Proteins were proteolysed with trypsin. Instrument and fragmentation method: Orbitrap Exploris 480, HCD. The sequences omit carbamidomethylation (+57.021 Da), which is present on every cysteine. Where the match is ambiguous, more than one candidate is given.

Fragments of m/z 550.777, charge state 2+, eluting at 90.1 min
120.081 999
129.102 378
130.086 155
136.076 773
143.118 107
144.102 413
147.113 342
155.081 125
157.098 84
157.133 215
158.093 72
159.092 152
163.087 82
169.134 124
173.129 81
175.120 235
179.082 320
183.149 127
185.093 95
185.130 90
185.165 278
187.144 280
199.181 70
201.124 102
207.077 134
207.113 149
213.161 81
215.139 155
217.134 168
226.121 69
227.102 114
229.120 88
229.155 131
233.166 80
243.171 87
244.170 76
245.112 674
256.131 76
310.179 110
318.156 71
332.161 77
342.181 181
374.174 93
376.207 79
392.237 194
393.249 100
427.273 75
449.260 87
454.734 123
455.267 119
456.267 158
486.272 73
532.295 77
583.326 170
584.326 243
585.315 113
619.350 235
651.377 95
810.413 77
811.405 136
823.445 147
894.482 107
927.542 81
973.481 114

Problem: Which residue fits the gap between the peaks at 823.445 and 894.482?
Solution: The gap amounts to 71.037; the matching residue is alanine (A) at residue mass 71.037.

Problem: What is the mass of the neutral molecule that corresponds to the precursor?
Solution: With 1.00728 as the proton mass, (m/z − 1.00728) × 2 = 1099.539 Da.

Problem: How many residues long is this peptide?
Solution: Length: 9 residues.

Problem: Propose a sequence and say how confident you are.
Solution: [+43.0058]-YAGFPEFVK
Est. probability: 90%
Next best: -

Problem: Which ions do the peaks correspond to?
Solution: 120.08 (Imm-F); 129.10 (y1-H2O); 130.09 (y1-NH3); 136.08 (Imm-Y); 147.11 (y1); 179.08 (a1); 207.08 (b1); 229.16 (y2-NH3); 310.18 (y5++); 374.17 (int(FPE)); 393.25 (y3); 619.35 (y5); 823.45 (y7); 894.48 (y8)

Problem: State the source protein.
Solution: Saccharopine dehydrogenase (NADP+, L-glutamate-forming) (LYS9, A0ABP0CSR6, Sporothrix eucalyptigena), residues 248 to 256; number of other genes with the same peptide: 1.

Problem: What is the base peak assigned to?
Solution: m/z 120.081 is labelled Imm-F, which refers to the immonium ion of phenylalanine.